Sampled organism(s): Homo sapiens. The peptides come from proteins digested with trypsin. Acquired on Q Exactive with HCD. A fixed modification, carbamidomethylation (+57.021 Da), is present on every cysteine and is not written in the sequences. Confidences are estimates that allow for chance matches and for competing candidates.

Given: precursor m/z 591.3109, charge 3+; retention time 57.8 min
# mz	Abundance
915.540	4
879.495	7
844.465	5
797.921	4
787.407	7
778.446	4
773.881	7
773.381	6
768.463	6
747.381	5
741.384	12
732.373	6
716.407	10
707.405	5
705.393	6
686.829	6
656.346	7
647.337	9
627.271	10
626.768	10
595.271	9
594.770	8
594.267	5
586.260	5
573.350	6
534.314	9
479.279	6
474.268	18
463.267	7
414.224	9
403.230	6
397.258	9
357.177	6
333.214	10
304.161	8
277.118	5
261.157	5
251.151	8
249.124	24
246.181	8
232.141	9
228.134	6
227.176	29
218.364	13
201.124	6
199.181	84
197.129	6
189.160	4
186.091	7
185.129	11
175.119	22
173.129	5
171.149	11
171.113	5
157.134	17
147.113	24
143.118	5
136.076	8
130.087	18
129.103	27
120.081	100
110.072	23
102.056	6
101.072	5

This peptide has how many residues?
Peptide length = 16 residues.

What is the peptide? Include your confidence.
LLSM[Oxidation]HTGHTANIFSVK (99%)

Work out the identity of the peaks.
imm. F (120.081); a2 (199.181); b2 (227.176); y1-H2O (129.103); y1 (147.113); imm. H (110.072); y1-NH3 (130.087); y14-CH4SO 2+ (741.384); y3 (333.214); y12-H2O 2+ (647.337); y2 (246.181); y8 (879.495); y14 2+ iso1 (773.881); y12 2+ (656.346); int. LS (201.124); int. NI (228.134); y14 2+ (773.381); y6 (707.405); int. LS-CO (173.129); y7 (778.446)

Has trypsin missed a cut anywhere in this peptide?
None present.